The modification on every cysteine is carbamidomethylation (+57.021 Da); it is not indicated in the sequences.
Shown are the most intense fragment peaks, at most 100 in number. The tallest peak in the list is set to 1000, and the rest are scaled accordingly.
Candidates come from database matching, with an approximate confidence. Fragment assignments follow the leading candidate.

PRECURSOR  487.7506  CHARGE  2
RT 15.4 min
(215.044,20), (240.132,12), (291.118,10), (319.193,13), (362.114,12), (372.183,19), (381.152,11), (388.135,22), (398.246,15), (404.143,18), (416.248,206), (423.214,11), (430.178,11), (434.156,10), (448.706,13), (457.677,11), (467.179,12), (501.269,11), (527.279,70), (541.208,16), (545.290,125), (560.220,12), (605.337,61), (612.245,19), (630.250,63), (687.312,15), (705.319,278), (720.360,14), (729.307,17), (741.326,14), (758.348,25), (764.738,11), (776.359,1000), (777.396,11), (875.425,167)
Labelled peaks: y3 = 319.193; y4 = 416.248; y5 = 545.290; y6 = 705.319; y7 = 776.359; y8 = 875.425; y5-H2O = 527.279; y6-H2O = 687.312; y7-H2O = 758.348
Leading candidate: VVACEPTAK
Certainty: 99%
Also possible: none
Precursor error: -3.7 ppm; Taxon: Caulobacter vibrioides; Observed mass: 973.487 Da; Termini: one end was not made by the enzyme

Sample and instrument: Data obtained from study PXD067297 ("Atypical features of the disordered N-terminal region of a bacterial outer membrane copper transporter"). Biological source: Caulobacter vibrioides NA1000. The sample: strain: NA1000; medium: PYE. Peptides were generated by digestion with trypsin. The instrument was timsTOF Pro.